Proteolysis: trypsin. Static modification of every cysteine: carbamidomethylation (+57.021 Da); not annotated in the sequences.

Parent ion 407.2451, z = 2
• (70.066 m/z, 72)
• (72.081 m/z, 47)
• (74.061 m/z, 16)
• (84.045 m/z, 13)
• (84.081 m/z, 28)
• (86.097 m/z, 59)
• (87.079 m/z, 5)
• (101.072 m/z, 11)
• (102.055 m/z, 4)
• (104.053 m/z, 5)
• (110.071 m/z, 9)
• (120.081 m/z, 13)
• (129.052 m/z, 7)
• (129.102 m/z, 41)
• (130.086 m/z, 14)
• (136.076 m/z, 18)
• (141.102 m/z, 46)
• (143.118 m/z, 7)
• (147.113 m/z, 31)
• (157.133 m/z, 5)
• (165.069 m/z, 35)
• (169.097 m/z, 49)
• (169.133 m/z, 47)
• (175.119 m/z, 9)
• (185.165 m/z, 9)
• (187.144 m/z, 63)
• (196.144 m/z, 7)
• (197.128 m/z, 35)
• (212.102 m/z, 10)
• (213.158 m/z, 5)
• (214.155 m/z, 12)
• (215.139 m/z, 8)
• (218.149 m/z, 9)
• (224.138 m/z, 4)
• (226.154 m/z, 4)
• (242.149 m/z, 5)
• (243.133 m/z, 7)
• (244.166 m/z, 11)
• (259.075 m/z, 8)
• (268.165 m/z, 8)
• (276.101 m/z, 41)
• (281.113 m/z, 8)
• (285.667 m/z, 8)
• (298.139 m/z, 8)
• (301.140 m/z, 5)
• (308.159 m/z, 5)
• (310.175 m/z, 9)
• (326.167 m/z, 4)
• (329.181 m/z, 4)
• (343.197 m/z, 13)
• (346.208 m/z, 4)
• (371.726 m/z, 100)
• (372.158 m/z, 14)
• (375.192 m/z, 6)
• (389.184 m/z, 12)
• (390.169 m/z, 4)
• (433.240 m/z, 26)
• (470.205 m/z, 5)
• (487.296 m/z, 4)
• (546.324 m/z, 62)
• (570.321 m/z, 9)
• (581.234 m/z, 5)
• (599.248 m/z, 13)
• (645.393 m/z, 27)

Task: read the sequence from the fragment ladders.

The precursor ion (m/z 407.2451, charge 2+) has a neutral mass of 812.476 Da.

We read the y series from the C-terminus, starting from water plus a proton (19.018):
y1 147.113: +128.095 = K
y2 218.149: +71.036 = A
y3 346.208: +128.059 = Q
y4 433.240: +87.032 = S
y5 546.324: +113.084 = L/I
y6 645.393: +99.069 = V
The gap from the last y ion to the whole peptide (MH+) is 168.09, which corresponds to a gap, perhaps A + P

b series read N-terminus first; origin at a proton (1.007):
b2 169.097: +168.090 = a gap, perhaps A + P
b3 268.165: +99.068 = V

From these steps alone: (168.090 Da)VLSQAK. L stands for leucine or isoleucine, which have the same mass.

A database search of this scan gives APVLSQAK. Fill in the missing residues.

AP accounts for the 168.090 gap (calc. 168.090).
Total: 812.476 Da calculated, 812.476 Da from the precursor.

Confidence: very strong, 99%
Labelled peaks:
  70.07 imm P
  72.08 imm V
  84.05 imm Q-NH3
  84.08 imm K-NH3
  86.10 imm L/I
  101.07 imm Q
  129.10 y1-H2O
  130.09 y1-NH3
  141.10 a2
  147.11 y1
  169.10 b2
  169.13 int. PV-CO
  185.17 int. VL-CO
  197.13 int. PV
  213.16 int. VL
  218.15 y2
  268.17 b3
  329.18 y3-NH3
  346.21 y3
  371.73 y7++
  433.24 y4
  546.32 y5
  645.39 y6